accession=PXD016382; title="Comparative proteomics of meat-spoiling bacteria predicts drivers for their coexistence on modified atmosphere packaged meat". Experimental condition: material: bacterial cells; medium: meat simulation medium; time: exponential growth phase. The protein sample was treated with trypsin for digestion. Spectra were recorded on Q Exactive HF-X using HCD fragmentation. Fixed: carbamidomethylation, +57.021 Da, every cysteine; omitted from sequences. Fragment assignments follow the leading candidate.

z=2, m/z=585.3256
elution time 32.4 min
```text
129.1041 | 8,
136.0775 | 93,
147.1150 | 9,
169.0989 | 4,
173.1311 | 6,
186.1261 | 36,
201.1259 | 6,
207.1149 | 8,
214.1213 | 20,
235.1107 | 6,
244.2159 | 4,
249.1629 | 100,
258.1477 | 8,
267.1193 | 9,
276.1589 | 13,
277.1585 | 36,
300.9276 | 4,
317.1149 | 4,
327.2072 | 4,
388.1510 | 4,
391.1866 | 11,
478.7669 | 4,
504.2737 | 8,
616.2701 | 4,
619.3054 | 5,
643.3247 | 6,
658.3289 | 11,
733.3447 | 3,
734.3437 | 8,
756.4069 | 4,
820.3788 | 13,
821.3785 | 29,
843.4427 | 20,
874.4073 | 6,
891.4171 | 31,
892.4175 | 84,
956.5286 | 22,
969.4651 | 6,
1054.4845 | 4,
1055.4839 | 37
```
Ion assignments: y1 at 147.1150, y6 at 643.3247, y7 at 756.4069, y8 at 843.4427, y9 at 956.5286, y9^2+ at 478.7669, b2 at 214.1213, b3 at 327.2072, y1-H2O at 129.1041, a2 at 186.1261
Suggested sequence: NVISINTSGHK (prob. 99%)
Modifications: none
Molecular formula: C49H84N16O17
Monoisotopic mass: 1168.6200 Da
Matched intensity: 19%
Bonds covered: 5 of 10
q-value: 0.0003
Observed mass: 1168.637 Da
Order not fixed by the main ion series: N1-V2, N6-H10
Looks chimeric with: IYASNDLDEK, charge 2, m/z 584.29; its peaks: y2 at 276.1589, b2 at 277.1585, y3 at 391.1866, y4 at 504.2737, y5 at 619.3054, y6 at 733.3447, y7 at 820.3788, y8 at 891.4171, b8 at 892.4175, y9 at 1054.4845